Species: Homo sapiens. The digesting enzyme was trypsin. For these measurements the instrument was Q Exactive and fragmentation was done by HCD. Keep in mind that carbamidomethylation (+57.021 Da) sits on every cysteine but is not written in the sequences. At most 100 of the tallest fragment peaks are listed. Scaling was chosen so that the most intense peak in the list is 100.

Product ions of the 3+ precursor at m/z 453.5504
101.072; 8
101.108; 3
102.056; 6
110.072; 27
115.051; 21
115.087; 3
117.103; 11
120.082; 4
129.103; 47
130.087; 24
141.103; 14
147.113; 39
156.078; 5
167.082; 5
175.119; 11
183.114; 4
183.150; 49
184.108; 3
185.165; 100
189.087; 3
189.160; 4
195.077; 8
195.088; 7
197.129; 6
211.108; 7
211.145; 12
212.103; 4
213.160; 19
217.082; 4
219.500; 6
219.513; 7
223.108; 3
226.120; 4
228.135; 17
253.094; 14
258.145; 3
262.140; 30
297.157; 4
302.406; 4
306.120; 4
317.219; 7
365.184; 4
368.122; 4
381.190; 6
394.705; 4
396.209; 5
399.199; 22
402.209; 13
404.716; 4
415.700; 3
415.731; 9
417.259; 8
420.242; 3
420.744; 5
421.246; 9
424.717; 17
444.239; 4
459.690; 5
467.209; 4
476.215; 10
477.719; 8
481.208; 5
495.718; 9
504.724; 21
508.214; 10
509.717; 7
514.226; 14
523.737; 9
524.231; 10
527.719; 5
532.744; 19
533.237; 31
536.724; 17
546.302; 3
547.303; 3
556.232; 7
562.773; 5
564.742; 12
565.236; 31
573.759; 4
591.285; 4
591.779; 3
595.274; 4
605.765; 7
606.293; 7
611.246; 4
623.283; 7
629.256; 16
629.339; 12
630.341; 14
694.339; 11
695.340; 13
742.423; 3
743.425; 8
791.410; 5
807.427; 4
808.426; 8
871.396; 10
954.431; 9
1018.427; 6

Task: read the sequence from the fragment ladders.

From precursor m/z 453.5504 and charge 3+, the neutral mass comes to 1357.629 Da.

Beginning at water plus a proton (19.018), read the y ions from the C-terminus:
y1 147.113: +128.095 = K
y2 262.140: +115.027 = D
y3 399.199: +137.059 = H
y4 514.226: +115.027 = D
y5 629.256: +115.030 = D
y ion 871.396: +242.140 = a gap that fits E + L/I, or K + N (order open)
y ion 1018.427: +147.031 = M(+15.99)
Step from the last y ion to MH+: 340.21 = a gap of unknown composition

Reading, N- to C-terminus: [gap 340.21]M(+15.99)[gap 242.140]DDHDK (unresolved stretches are given as masses).

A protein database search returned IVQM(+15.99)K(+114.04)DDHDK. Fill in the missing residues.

340.21: IVQ, 340.211 by calculation
242.140: K(+114.04), 242.138 by calculation
Whole peptide: calculated 1357.630 Da, measured 1357.629.

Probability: 99%
Assignments:
m/z 185.165: a2+
m/z 129.103: y1-H2O+
m/z 147.113: y1+
m/z 565.236: y8-NH3++
m/z 262.140: y2+
m/z 110.072: imm H
m/z 130.087: y1-NH3+
m/z 399.199: y3+
m/z 213.160: b2+
m/z 629.256: y5+
m/z 514.226: y4+
m/z 564.742: y8-H2O++
m/z 871.396: y6+
m/z 954.431: y7-CH4SO+
m/z 101.072: imm Q
m/z 477.719: y7-CH4SO++
m/z 509.717: y7++
m/z 623.283: y9++
m/z 1018.427: y7+
m/z 381.190: y3-H2O+
m/z 591.285: y9-CH4SO++
m/z 368.122: internal DDH
m/z 611.246: y5-H2O+
m/z 101.108: imm K